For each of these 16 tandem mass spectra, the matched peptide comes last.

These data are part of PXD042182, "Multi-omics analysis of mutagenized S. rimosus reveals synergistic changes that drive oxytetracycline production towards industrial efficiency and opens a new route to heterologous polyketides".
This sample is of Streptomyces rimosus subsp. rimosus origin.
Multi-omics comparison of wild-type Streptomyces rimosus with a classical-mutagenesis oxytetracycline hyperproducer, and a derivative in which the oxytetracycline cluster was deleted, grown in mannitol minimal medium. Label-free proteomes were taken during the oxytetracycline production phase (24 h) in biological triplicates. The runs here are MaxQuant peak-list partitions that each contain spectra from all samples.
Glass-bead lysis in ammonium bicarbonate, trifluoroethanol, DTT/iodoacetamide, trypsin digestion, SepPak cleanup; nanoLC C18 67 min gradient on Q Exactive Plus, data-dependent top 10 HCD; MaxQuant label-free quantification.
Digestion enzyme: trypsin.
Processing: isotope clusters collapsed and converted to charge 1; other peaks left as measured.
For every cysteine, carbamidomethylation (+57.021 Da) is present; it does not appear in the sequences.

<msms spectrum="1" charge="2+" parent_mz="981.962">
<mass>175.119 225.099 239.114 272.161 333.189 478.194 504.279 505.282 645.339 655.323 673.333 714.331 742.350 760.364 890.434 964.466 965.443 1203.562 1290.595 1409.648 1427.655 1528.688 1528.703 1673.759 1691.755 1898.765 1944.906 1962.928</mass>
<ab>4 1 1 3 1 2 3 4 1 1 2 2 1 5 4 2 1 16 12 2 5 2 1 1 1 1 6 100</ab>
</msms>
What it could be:
* SAIYTHSPTDQQTAEASR: 90%
Elemental formula: C81H127N25O32
Monoisotopic mass: 1961.9079 Da
Share of listed intensity explained: 88%
Protein match: Peptide methionine sulfoxide reductase MsrA (msrA, A0ABY3Z4I6)
Matched peaks:
- parent, 1962.928
- y11, 1203.562
- y12, 1290.595
- y13, 1427.655
- b7, 760.364
- y1, 175.119
- y8, 890.434
- b3, 272.161
- y13-H2O, 1409.648
- y13++, 714.331
- b6, 673.333
- a6, 645.339
- b6-H2O, 655.323
- y15-H2O, 1673.759
- y14, 1528.703
- y3, 333.189
- b7-H2O, 742.350
- y15, 1691.755

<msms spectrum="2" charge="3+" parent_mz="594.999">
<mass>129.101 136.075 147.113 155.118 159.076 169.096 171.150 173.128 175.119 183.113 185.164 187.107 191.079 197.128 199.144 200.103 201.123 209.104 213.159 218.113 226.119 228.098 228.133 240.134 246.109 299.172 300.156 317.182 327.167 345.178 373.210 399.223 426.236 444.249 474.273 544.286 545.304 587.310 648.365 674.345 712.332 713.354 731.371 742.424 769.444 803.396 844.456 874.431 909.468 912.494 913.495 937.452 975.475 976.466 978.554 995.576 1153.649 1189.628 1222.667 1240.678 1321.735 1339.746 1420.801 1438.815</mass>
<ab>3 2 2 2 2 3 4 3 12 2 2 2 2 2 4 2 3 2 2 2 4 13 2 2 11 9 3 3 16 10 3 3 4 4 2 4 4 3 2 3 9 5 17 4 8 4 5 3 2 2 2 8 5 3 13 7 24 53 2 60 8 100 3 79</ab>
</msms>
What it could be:
* SGTVVVSGTPVVRPSGQR: 90%
Elemental formula: C75H131N25O25
Monoisotopic mass: 1781.9748 Da
Share of listed intensity explained: 69%
Protein match: fumarylacetoacetase (SRIMR7_22005, A0ABY3Z4S6)
Matched peaks:
- y13, 1339.746
- y14, 1438.815
- y12, 1240.678
- y11, 1153.649
- b4-H2O, 327.167
- b3-H2O, 228.098
- y9-NH3, 978.554
- y1, 175.119
- b3, 246.109
- b4, 345.178
- y13-H2O, 1321.735
- y15++, 769.444
- y9, 995.576
- internal VV-CO, 171.150
- y5, 544.286
- internal VV, 199.144
- b5-H2O, 426.236
- b5, 444.249
- internal VS-H2O, 169.096
- y14-H2O, 1420.801
- internal TV, 201.123
- internal TV-CO, 173.128
- a4, 317.182
- internal TV-H2O, 183.113
- internal GT, 159.076
- a3, 218.113
- internal PV, 197.128
- internal VS, 187.107

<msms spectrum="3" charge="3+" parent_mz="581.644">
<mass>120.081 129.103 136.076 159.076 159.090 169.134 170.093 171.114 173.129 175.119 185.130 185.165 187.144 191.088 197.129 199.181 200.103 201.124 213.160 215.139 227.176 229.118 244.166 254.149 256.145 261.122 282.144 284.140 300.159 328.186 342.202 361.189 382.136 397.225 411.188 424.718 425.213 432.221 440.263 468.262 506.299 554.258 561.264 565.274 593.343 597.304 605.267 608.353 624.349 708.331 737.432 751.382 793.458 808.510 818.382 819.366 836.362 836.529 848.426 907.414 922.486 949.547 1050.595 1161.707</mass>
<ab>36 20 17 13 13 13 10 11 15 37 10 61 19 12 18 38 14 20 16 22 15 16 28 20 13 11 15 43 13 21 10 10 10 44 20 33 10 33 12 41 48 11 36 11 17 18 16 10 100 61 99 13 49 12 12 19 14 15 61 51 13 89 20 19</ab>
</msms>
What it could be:
* ARPIADLVAQFEAGER: 99%
Elemental formula: C76H123N23O24
Monoisotopic mass: 1741.9111 Da
Share of listed intensity explained: 28%
Protein match: Leucine--tRNA ligase (leuS, A0ABY3Z6D1)
Matched peaks:
- b6, 624.349
- b7, 737.432
- y6, 708.331
- y1, 175.119
- y5, 561.264
- imm F, 120.081
- y4, 432.221
- internal DLV, 328.186
- y7-NH3, 819.366
- internal IAD, 300.159
- y7-H2O, 818.382

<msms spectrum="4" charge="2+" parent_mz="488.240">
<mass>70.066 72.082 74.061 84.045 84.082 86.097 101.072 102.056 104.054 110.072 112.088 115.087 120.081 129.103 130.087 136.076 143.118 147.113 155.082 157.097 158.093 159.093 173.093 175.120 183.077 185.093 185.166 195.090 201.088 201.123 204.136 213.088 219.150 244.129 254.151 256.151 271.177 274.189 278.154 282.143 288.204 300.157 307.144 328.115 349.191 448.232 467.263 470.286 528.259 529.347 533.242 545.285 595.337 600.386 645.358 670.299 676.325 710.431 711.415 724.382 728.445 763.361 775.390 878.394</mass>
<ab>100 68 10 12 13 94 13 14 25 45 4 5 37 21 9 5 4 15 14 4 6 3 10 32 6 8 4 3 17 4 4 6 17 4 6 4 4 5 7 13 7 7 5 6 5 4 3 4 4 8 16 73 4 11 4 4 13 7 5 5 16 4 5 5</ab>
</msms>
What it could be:
* EAVMPWSR: 99%
Elemental formula: C43H66N12O12S
Monoisotopic mass: 974.4644 Da
Share of listed intensity explained: 46%
Protein match: Carbamoyl phosphate synthase large chain (carB, A0ABY3ZFN0)
Matched peaks:
- imm P, 70.066
- y4, 545.285
- imm V, 72.082
- y1, 175.120
- imm M, 104.054
- b2, 201.088
- a1, 102.056
- y5, 676.325
- b3-H2O, 282.143
- imm E-H2O, 84.045
- a2, 173.093
- b3, 300.157
- y1-NH3, 158.093
- b2-H2O, 183.077
- y6, 775.390
- y3, 448.232
- imm R-NH3, 112.088
- imm W, 159.093

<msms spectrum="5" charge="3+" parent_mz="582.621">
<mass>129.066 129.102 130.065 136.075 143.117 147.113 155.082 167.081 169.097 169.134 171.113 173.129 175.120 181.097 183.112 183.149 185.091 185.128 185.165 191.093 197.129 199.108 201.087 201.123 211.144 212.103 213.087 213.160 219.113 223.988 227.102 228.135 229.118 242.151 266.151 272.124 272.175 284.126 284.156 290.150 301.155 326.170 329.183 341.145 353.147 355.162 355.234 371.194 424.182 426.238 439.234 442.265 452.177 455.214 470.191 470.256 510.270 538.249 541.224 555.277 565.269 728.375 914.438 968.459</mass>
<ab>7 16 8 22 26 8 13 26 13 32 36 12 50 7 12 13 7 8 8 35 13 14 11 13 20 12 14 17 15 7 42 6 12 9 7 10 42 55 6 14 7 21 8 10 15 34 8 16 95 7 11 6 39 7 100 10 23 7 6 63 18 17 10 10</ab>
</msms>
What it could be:
* AVAFAEAATDAFAAYTR: 90%
Elemental formula: C79H116N20O25
Monoisotopic mass: 1744.8420 Da
Share of listed intensity explained: 16%
Protein match: Serine hydroxymethyltransferase (glyA2, A0ABY3YZ39)
Matched peaks:
- y1, 175.120
- b2, 171.113
- a2, 143.117
- y4, 510.270
- imm Y, 136.075
- y6, 728.375
- y3, 439.234
- y8, 914.438
- b3, 242.151

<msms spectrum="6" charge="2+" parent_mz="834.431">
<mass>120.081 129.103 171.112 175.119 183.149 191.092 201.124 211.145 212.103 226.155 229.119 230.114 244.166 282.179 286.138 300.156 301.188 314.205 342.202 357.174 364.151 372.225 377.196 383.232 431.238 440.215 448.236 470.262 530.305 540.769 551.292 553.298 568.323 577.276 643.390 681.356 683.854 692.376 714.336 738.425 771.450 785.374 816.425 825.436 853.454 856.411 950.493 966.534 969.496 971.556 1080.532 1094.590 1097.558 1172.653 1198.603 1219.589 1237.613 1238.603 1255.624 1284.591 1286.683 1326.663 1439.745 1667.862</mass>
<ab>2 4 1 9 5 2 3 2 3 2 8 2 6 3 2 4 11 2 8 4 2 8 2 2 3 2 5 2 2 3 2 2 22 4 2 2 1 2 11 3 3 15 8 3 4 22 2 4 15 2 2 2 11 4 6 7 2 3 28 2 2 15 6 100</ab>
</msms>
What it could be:
* LDLAGTQLAAHEAAMR: 99%
Elemental formula: C70H118N22O23S
Monoisotopic mass: 1666.8461 Da
Share of listed intensity explained: 69%
Protein match: Valine--tRNA ligase (valS, A0ABY3Z8G7)
Matched peaks:
- parent, 1667.862
- y12, 1255.624
- y8, 856.411
- y13, 1326.663
- y9, 969.496
- y7, 785.374
- y6, 714.336
- y10, 1097.558
- y1, 175.119
- b3, 342.202
- b2, 229.119
- y14, 1439.745
- y11, 1198.603
- y4, 448.236
- y5, 577.276
- internal DLAG, 357.174
- internal DLA, 300.156
- internal TQ-H2O, 212.103
- a2, 201.124
- y12-NH3, 1238.603
- y10-NH3++, 540.769
- y3, 377.196
- a3, 314.205
- y12-H2O, 1237.613
- b5, 470.262
- internal TQ, 230.114
- b7-H2O, 681.356
- y10-NH3, 1080.532
- b6-H2O, 553.298

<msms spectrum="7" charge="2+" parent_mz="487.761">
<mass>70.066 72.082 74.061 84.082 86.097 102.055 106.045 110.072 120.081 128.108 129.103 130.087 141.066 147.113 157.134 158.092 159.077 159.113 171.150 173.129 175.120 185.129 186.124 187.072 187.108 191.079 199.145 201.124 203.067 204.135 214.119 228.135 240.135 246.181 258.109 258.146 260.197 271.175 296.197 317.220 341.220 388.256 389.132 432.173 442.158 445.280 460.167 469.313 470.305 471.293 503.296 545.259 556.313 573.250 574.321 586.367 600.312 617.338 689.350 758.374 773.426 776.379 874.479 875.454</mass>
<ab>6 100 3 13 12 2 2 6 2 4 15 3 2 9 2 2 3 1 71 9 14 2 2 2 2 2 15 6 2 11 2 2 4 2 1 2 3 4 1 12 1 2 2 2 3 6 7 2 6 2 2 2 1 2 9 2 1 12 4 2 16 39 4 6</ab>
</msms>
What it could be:
* VVSDEGALGK: 99%
Elemental formula: C41H71N11O16
Monoisotopic mass: 973.5080 Da
Share of listed intensity explained: 71%
Protein match: Aspartyl/glutamyl-tRNA(Asn/Gln) amidotransferase subunit B (gatB, A0ABY3YYM5)
Matched peaks:
- imm V, 72.082
- a2, 171.150
- y8, 776.379
- b2, 199.145
- y1-H2O, 129.103
- imm K-NH3, 84.082
- imm L/I, 86.097
- y3, 317.220
- y2, 204.135
- y1, 147.113
- y6, 574.321
- y5, 445.280
- y9, 875.454
- y7, 689.350
- y1-NH3, 130.087
- internal EG-CO, 159.077
- internal AL-CO, 157.134
- y2-H2O, 186.124
- internal SD, 203.067
- y8-H2O, 758.374
- internal EG, 187.072
- y2-NH3, 187.108
- imm E, 102.055
- internal SDEG, 389.132
- internal AL, 185.129
- y4, 388.256
- internal EGA, 258.109
- y6-H2O, 556.313

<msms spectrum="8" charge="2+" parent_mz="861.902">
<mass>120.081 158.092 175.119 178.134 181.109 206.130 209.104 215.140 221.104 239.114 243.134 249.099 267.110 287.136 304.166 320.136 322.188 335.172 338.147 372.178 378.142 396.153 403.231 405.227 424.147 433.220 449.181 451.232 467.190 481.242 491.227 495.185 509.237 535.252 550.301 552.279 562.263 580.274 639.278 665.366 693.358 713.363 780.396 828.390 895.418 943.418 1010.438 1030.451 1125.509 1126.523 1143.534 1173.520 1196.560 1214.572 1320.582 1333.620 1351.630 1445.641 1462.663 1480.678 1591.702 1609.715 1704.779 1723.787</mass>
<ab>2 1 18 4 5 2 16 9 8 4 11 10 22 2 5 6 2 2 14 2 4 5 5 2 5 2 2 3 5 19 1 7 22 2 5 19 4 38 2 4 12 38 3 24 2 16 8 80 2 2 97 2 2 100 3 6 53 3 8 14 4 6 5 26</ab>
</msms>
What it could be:
* LEEHALSDDYFVER: 99%
Elemental formula: C76H111N19O27
Monoisotopic mass: 1721.7897 Da
Share of listed intensity explained: 91%
Protein match: Citrate synthase (gltA2, A0ABY3Z882)
Matched peaks:
- y10, 1214.572
- y9, 1143.534
- y8, 1030.451
- y11, 1351.630
- b5, 580.274
- y5, 713.363
- y6, 828.390
- b4, 509.237
- internal EH, 267.110
- a5, 552.279
- a4, 481.242
- y1, 175.119
- y7, 943.418
- internal HA, 209.104
- y12, 1480.678
- internal EHA, 338.147
- b6, 693.358
- b2, 243.134
- internal EH-H2O, 249.099
- a2, 215.140
- b9, 1010.438
- y12-H2O, 1462.663
- internal EHA-H2O, 320.136
- y11-H2O, 1333.620
- y13, 1609.715
- internal EEHA, 467.190
- internal HA-CO, 181.109
- y4, 550.301
- internal EEH, 396.153
- y3, 403.231
- y2, 304.166
- b5-H2O, 562.263
- y13-H2O, 1591.702
- internal EEH-H2O, 378.142
- internal EH-CO, 239.114
- a6, 665.366
- b11, 1320.582
- internal EHAL, 451.232
- b7, 780.396
- y10-H2O, 1196.560
- b8, 895.418
- internal HAL, 322.188
- imm F, 120.081
- b10, 1173.520
- y2-NH3, 287.136
- b3, 372.178
- y1-NH3, 158.092
- b4-H2O, 491.227

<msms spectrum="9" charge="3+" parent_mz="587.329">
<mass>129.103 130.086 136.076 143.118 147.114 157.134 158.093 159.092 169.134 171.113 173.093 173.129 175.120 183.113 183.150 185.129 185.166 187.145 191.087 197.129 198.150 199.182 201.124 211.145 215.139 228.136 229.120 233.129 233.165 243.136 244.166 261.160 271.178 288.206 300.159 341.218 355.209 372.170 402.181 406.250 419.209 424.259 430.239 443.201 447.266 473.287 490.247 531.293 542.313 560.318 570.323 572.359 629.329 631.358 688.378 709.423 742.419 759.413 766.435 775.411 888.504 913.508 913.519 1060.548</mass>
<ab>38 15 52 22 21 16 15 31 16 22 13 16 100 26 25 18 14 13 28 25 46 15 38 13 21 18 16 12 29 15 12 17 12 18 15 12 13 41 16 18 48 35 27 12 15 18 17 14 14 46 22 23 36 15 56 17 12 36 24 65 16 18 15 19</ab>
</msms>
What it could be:
* YPVLSQALLSGASGQLR: 99%
Elemental formula: C78H130N22O24
Monoisotopic mass: 1758.9628 Da
Share of listed intensity explained: 31%
Protein match: 4-hydroxybenzoyl-CoA reductase subunit beta (hcrB2, A0ABY3ZBE9)
Matched peaks:
- y1, 175.120
- y8, 775.411
- b6, 688.378
- imm Y, 136.076
- b5, 560.318
- b7, 759.413
- y2, 288.206
- y4, 473.287
- y9, 888.504
- y6, 631.358
- y1-NH3, 158.093
- y5-H2O, 542.313
- a2, 233.129
- y2-NH3, 271.178

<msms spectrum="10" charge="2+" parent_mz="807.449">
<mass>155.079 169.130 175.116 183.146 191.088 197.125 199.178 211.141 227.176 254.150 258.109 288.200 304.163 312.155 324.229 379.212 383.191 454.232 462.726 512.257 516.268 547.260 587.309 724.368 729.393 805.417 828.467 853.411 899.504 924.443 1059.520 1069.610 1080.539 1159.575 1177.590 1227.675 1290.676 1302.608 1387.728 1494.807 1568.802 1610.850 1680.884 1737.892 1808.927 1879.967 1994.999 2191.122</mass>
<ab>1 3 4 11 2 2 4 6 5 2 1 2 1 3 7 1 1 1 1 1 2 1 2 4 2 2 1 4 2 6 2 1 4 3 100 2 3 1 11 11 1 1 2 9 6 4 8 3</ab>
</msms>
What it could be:
* LLPIPGVAEHAHGFR: 99%
Elemental formula: C75H116N22O18
Monoisotopic mass: 1612.8838 Da
Share of listed intensity explained: 64%
Protein match: NADH dehydrogenase (ndh, A0ABY3YU93)
Matched peaks:
- y11, 1177.590
- y13, 1387.728
- b3, 324.229
- y8, 924.443
- b2, 227.176
- y6, 724.368
- a2, 199.178
- y10, 1080.539
- y1, 175.116
- y7, 853.411
- y11-H2O, 1159.575
- y12, 1290.676
- y5, 587.309
- y4, 516.268
- internal PGV, 254.150
- y3, 379.212
- internal PGVAE, 454.232
- y9++, 512.257
- y8++, 462.726

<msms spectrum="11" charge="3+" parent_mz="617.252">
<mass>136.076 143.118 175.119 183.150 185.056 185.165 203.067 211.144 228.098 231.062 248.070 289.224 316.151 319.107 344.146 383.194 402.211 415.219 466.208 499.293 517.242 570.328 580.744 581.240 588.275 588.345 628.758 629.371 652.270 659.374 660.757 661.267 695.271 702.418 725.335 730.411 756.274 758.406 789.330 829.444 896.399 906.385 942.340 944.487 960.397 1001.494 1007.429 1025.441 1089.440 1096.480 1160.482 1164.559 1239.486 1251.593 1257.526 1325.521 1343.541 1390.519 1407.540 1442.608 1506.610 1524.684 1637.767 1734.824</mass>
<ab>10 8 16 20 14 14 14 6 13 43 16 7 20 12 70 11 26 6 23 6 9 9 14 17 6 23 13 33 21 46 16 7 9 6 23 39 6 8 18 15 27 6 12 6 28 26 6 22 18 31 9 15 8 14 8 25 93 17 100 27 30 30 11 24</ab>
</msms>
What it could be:
* DDLVSCAEGNHADSGM[Oxidation]R: 99%
Elemental formula: C70H112N24O31S2
Monoisotopic mass: 1848.7367 Da
Share of listed intensity explained: 60%
Protein match: DUF2795 domain-containing protein (SRIMR7_08380, A0ABY3YW40)
Matched peaks:
- y13, 1407.540
- y13-CH4SO, 1343.541
- b3, 344.146
- b2, 231.062
- y11-CH4SO, 1096.480
- y14, 1506.610
- y9, 960.397
- y14-CH4SO, 1442.608
- y9-CH4SO, 896.399
- y4-CH4SO, 402.211
- y4, 466.208
- y7-CH4SO, 725.335
- y10-CH4SO, 1025.441
- y6, 652.270
- a3, 316.151
- y7, 789.330
- y10, 1089.440
- y5, 581.240
- y13-NH3, 1390.519
- y1, 175.119
- y12++, 660.757
- y11++, 580.744
- a2, 203.067
- y12-CH4SO++, 628.758
- internal SCA, 319.107
- y11, 1160.482
- y13-H2O++, 695.271
- internal DLVS, 415.219
- y6-CH4SO, 588.275

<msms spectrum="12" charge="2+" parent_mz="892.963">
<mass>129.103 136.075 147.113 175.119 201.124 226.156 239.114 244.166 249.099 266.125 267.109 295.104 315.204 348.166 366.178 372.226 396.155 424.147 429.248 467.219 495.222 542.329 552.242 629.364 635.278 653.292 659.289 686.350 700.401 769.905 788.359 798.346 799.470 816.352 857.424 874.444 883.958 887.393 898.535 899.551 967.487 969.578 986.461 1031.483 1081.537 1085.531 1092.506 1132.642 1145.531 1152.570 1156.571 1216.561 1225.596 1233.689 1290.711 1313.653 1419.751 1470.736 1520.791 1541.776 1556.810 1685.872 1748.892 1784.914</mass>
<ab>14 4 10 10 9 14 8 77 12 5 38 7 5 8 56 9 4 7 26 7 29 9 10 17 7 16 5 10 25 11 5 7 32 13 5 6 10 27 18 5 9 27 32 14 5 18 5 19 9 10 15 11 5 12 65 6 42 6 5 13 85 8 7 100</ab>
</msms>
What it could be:
* VEHEGTYAVVASLGGAPK: 99%
Elemental formula: C79H125N21O26
Monoisotopic mass: 1783.9105 Da
Share of listed intensity explained: 87%
Protein match: Nitroreductase (SRIMR7_00860, A0ABY3YWQ8)
Matched peaks:
- parent, 1784.914
- y16, 1556.810
- y2, 244.166
- y14, 1290.711
- b3, 366.178
- y15, 1419.751
- internal EH, 267.109
- b9, 986.461
- y9, 799.470
- b4, 495.222
- b8, 887.393
- y11, 969.578
- y5, 429.248
- y8, 700.401
- y12, 1132.642
- y10, 898.535
- b10, 1085.531
- y7, 629.364
- b6, 653.292
- b11, 1156.571
- y2-H2O, 226.156
- y1-H2O, 129.103
- b16, 1541.776
- b7, 816.352
- internal EH-H2O, 249.099
- y13, 1233.689
- y16-H2O++, 769.905
- parent-H2O++, 883.958
- b5, 552.242
- y1, 147.113
- y6, 542.329
- y4, 372.226
- a2, 201.124
- y17, 1685.872
- b3-H2O, 348.166
- internal EH-CO, 239.114
- b7-H2O, 798.346
- b6-H2O, 635.278
- b15, 1470.736
- a7, 788.359
- y3, 315.204
- b12-H2O, 1225.596
- internal EHE, 396.155
- imm Y, 136.075

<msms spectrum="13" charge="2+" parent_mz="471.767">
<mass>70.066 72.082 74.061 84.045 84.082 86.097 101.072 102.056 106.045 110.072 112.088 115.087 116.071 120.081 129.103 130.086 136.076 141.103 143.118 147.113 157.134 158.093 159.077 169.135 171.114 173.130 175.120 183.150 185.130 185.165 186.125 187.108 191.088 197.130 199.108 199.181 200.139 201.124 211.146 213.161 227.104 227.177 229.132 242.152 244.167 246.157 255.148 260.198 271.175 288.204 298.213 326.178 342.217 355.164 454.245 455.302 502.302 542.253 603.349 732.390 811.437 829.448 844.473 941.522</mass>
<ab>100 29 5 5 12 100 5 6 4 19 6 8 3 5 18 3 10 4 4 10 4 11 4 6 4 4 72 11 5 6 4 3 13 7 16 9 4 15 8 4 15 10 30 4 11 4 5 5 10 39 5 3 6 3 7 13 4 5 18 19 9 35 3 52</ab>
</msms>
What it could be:
* LPETVDLR: 99%
Elemental formula: C41H71N11O14
Monoisotopic mass: 941.5182 Da
Share of listed intensity explained: 61%
Protein match: 2-deoxy-scyllo-inosamine dehydrogenase (neoA1, A0ABY3YUB6)
Matched peaks:
- imm L/I, 86.097
- imm P, 70.066
- y1, 175.120
- y2, 288.204
- y7, 829.448
- imm V, 72.082
- y6, 732.390
- y5, 603.349
- internal PE-CO, 199.108
- internal PE, 227.104
- internal TV, 201.124
- y1-NH3, 158.093
- a2, 183.150
- y2-NH3, 271.175
- y7-H2O, 811.437
- b2, 211.146
- imm R-NH3, 112.088
- imm E, 102.056
- imm E-H2O, 84.045
- internal PETVD, 542.253
- imm T, 74.061
- internal TV-CO, 173.130
- y4, 502.302

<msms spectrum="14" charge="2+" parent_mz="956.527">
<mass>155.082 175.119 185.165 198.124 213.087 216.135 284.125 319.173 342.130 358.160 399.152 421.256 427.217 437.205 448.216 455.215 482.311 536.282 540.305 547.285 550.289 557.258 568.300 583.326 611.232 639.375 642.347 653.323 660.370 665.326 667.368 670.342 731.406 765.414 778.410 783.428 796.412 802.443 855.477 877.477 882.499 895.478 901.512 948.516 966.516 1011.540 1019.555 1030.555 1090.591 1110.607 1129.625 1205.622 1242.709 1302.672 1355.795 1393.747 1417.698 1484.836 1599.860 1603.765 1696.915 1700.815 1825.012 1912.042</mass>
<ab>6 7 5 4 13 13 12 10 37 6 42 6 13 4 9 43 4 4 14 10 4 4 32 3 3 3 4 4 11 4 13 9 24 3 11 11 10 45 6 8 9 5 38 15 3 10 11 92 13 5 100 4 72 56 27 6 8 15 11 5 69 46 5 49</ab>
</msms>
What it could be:
* SKPDELLVEVAALVESGR: 99%
Elemental formula: C83H142N22O29
Monoisotopic mass: 1911.0313 Da
Share of listed intensity explained: 70%
Protein match: DNA-binding protein (SRIMR7_01325, A0ABY3YS66)
Matched peaks:
- y11, 1129.625
- y10, 1030.555
- y12, 1242.709
- y16, 1696.915
- parent, 1912.042
- y8, 802.443
- internal PDEL, 455.215
- y9, 901.512
- internal PDE, 342.130
- internal PDELL, 568.300
- y13, 1355.795
- y7, 731.406
- y14, 1484.836
- internal PDELLV, 667.368
- b2, 216.135
- internal PD, 213.087
- y15, 1599.860
- y6, 660.370
- b7, 783.428
- y5, 547.285
- b9, 1011.540
- y3, 319.173
- b6, 670.342
- y4, 448.216
- b8, 882.499
- y1, 175.119
- internal DEL, 358.160
- b10, 1110.607
- y17, 1825.012
- b2-H2O, 198.124
- b5, 557.258
- a6, 642.347
- b7-H2O, 765.414

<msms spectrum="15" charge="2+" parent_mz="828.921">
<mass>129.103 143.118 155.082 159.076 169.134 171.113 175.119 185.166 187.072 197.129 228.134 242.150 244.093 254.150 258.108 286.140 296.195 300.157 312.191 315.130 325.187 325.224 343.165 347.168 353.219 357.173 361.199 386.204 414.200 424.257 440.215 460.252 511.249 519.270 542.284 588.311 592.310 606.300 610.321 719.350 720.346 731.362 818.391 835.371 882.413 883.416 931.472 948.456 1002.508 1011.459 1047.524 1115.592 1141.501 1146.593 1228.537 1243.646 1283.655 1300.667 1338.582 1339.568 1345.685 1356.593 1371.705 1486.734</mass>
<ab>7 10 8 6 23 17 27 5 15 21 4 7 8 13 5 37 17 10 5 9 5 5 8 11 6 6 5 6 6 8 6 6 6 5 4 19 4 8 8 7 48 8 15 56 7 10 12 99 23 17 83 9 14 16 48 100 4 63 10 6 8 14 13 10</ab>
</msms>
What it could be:
* VADAGPVVIDNSSAWR: 99%
Elemental formula: C72H113N21O24
Monoisotopic mass: 1655.8267 Da
Share of listed intensity explained: 69%
Protein match: Aspartate-semialdehyde dehydrogenase (asd2, A0ABY3Z7M0)
Matched peaks:
- y11, 1243.646
- y8, 948.456
- y9, 1047.524
- y12, 1300.667
- y7, 835.371
- y6, 720.346
- b3, 286.140
- y1, 175.119
- internal PV-CO, 169.134
- internal PV, 197.129
- b2, 171.113
- y10, 1146.593
- internal AD, 187.072
- internal GPV, 254.150
- y13, 1371.705
- a2, 143.118
- y14, 1486.734
- internal ADAG, 315.130
- internal GP, 155.082
- b7, 610.321
- internal IDN, 343.165
- y5, 606.300
- internal DAG, 244.093
- a5, 386.204
- b5, 414.200
- b6, 511.249
- internal GPVV, 353.219
- internal SA, 159.076
- internal AGPV, 325.187
- y4, 519.270
- y2, 361.199
- internal ADA, 258.108
- b7-H2O, 592.310

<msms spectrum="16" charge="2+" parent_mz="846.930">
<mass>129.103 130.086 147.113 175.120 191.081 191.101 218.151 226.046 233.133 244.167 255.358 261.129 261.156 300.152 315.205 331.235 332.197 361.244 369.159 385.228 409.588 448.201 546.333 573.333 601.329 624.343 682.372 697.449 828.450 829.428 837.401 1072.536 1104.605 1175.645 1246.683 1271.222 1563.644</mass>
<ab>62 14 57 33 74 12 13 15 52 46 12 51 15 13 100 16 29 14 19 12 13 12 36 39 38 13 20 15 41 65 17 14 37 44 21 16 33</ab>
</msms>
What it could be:
* M[Oxidation]LGEAAGSGTTKPDLTK: 90%
Elemental formula: C70H121N19O27S
Monoisotopic mass: 1691.8400 Da
Share of listed intensity explained: 33%
Protein match: Hydrolase (SRIMR7_13515, A0ABY3YZ94)
Matched peaks:
- y1-H2O, 129.103
- y1, 147.113
- a2, 233.133
- b2, 261.129
- y12, 1175.645
- y5, 573.333
- y11, 1104.605
- y13, 1246.683
- y1-NH3, 130.086